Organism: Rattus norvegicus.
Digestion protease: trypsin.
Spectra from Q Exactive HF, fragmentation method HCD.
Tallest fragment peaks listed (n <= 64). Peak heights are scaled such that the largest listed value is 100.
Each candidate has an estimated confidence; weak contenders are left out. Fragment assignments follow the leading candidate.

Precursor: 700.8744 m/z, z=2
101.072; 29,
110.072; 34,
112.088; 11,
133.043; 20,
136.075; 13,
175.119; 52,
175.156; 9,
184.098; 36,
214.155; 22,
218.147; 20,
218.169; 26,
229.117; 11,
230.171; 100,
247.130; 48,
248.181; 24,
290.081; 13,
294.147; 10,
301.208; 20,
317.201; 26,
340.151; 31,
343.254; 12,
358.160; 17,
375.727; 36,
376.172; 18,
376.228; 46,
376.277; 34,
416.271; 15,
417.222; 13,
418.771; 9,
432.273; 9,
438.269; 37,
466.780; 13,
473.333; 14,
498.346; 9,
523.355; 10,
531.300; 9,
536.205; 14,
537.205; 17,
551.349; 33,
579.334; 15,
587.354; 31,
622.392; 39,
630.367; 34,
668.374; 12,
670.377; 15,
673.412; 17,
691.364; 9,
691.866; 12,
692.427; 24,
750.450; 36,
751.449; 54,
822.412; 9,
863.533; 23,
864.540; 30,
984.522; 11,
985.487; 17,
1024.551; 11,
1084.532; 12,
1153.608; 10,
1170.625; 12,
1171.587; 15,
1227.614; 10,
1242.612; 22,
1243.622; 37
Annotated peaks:
175.119: y1+
417.222: y3+
822.412: y6+
985.487: y7+
1084.532: y8+
317.201: b1+
416.271: b2+
579.334: b3+
692.427: b4+
984.522: b6+
551.349: a3+
691.866: prec-H2O++
101.072: Imm-Q
112.088: Imm-R-NH3
136.075: Imm-Y
230.171: tag ion
Peptide matches:
1) [TMT6plex]-SVYIYENQR (prob. 99%)
Modified residues: a TMT 6/10/11-plex tag on the N-terminus
Calculated mass: 1399.7299 Da
Bond coverage: 6 of 8
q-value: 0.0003
Stretches of unproven order: Y5-E6, N7-Q8